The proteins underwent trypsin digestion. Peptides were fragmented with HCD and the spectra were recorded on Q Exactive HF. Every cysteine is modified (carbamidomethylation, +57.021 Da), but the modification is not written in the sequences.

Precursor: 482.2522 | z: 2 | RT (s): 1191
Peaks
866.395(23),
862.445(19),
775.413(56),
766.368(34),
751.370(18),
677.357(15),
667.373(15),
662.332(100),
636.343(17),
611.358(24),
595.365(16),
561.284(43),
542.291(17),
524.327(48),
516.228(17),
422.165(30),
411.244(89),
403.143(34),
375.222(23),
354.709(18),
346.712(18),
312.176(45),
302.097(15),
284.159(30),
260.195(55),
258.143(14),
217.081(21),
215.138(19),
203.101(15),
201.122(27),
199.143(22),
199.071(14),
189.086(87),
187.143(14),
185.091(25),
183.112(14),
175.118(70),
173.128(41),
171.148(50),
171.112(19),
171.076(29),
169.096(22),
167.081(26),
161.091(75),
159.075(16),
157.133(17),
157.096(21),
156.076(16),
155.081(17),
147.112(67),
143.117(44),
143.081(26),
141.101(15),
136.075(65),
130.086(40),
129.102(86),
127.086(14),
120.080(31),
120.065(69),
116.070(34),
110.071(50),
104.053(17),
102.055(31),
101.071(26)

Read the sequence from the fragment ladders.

The precursor m/z of 482.2522 at charge 2+ translates to a neutral mass of 962.490 Da.

y series, C-terminal end first, starting from the mass of water plus a proton (19.018):
y1 147.112: +128.094 = K
y2 260.195: +113.083 = L/I
y3 375.222: +115.027 = D
y? 561.284: +186.062 = a gap that could be W, or A + D, or E + G
y? 662.332: +101.048 = T
y? 775.413: +113.081 = L/I
y? 862.445: +87.032 = S
What remains between the final y ion and the whole peptide (MH+)? 101.05 = T

Combined: TSLT<gap 186.062>DLK. These steps give only the mass of each gap. Each L may be isoleucine.

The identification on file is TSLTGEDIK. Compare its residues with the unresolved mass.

186.062 Da is GE, whose residues add up to 186.064.
Its calculated mass is 962.492 Da, and the precursor gives 962.490.

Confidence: confident, 99%
Assigned peaks: E immonium (102.055), y1-H2O (129.102), y1-NH3 (130.086), y1 (147.112), a2 (161.091), b2-H2O (171.076), b2 (189.086), y2 (260.195), b3-H2O (284.159), internal GED (302.097), y3 (375.222), internal TGED (403.143), y5 (561.284), y6 (662.332), y7 (775.413), y8 (862.445)